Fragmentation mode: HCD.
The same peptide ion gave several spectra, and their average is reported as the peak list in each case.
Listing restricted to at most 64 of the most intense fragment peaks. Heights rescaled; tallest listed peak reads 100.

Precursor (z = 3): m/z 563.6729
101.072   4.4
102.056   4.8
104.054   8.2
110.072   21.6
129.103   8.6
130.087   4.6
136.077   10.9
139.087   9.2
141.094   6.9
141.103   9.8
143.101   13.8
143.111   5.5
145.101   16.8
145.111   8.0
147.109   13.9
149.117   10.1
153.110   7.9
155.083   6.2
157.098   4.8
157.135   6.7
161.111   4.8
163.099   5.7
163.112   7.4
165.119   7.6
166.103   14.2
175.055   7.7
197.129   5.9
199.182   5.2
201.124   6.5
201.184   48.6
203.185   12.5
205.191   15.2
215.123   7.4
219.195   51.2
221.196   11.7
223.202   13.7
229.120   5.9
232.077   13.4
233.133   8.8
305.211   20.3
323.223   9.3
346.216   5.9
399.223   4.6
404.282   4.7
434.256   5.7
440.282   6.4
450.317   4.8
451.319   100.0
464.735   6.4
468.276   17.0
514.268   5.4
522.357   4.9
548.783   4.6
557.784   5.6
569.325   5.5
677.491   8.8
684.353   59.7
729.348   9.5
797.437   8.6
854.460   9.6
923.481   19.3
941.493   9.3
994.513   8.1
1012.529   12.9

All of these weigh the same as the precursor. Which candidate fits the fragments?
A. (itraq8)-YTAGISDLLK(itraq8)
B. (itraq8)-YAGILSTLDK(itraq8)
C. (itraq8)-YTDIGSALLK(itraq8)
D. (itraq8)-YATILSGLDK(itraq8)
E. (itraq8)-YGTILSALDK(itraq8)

Chosen: C ((itraq8)-YTDIGSALLK(itraq8)). Matched b and y ions by option: 6 for A, 3 for B, 9 for C, 2 for D and 2 for E.

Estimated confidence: 99%
Fragment matches: 451.32 y1; 684.35 b3; 305.21 intact tag; 923.48 b6-H2O; 468.28 b1; 1012.53 b7; 136.08 Y immonium; 854.46 b5; 941.49 b6; 677.49 y3; 797.44 b4; 994.51 b7-H2O; 440.28 a1; 569.33 b2